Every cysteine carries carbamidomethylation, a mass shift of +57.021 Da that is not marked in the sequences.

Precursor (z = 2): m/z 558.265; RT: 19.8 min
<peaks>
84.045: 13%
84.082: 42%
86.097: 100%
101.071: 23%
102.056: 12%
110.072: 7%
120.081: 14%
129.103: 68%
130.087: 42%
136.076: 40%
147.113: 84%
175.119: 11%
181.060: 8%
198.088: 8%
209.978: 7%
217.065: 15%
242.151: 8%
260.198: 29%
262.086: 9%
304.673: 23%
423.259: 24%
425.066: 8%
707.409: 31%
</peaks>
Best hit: M(ox)NM(ox)GNIYLK
Confidence: confident
Next best: none close
PTMs: oxidation on M1 and oxidation on M3 | Elemental formula: C47H78N12O15S2 | Monoisotopic mass: 1114.5151 Da | Share of listed intensity explained: 76% | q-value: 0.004 | Organism: Homo sapiens | Measured neutral mass: 1114.515 Da | Order not shown by the fragments: M1-N2, G4-I6
Peak annotations:
<peaks>
84.045: 13% = ?
84.082: 42% = immonium K-NH3
86.097: 100% = immonium L/I
101.071: 23% = ?
102.056: 12% = ?
110.072: 7% = ?
120.081: 14% = ?
129.103: 68% = y1-H2O
130.087: 42% = y1-NH3
136.076: 40% = immonium Y
147.113: 84% = y1
175.119: 11% = ?
181.060: 8% = ?
198.088: 8% = b2-CH4SO
209.978: 7% = ?
217.065: 15% = ?
242.151: 8% = ?
260.198: 29% = y2
262.086: 9% = b2
304.673: 23% = ?
423.259: 24% = y3
425.066: 8% = ?
707.409: 31% = y6
</peaks>

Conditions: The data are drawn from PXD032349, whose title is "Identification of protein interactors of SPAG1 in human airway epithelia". Derived from Homo sapiens. Protein digestion was performed with trypsin. MS instrument: Q Exactive HF | fragmentation: HCD.